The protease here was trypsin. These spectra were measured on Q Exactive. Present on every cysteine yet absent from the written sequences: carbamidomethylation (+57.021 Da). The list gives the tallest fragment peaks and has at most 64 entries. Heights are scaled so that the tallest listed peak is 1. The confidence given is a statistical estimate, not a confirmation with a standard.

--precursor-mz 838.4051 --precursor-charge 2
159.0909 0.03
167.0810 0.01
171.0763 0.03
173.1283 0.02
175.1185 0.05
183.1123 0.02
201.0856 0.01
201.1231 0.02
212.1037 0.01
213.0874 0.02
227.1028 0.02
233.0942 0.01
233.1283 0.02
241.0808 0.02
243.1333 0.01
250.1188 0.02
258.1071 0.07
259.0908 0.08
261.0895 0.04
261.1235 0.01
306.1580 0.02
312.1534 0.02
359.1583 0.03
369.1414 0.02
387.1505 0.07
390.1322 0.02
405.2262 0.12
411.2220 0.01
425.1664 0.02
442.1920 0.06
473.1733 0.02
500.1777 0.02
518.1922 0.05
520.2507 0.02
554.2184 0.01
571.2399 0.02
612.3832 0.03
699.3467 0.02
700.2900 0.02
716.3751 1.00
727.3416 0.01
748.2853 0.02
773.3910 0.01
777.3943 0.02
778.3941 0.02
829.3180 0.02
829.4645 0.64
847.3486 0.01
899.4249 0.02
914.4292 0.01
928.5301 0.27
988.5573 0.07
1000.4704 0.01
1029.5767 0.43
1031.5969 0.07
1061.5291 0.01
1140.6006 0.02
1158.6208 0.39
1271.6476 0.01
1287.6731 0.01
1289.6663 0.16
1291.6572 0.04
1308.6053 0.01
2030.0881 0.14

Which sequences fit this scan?
GAEEMETVIPVDVMR
Confidence: confident

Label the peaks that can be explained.
173.1283 [internal TV-CO]; 175.1185 [y1]; 183.1123 [internal TV-H2O]; 201.0856 [internal AE]; 201.1231 [internal TV]; 233.0942 [internal EM-CO]; 241.0808 [internal EE-H2O]; 258.1071 [b3]; 259.0908 [internal EE]; 261.0895 [internal EM]; 306.1580 [y2]; 312.1534 [internal PVD]; 359.1583 [a4]; 369.1414 [b4-H2O]; 387.1505 [b4]; 390.1322 [internal EEM]; 405.2262 [y3]; 411.2220 [internal PVDV]; 500.1777 [b5-H2O]; 518.1922 [b5]; 520.2507 [y4]; 699.3467 [y6-NH3]; 716.3751 [y6]; 748.2853 [b7]; 829.4645 [y7]; 847.3486 [b8]; 928.5301 [y8]; 1029.5767 [y9]; 1140.6006 [y10-H2O]; 1158.6208 [y10]; 1271.6476 [y11-H2O]; 1289.6663 [y11]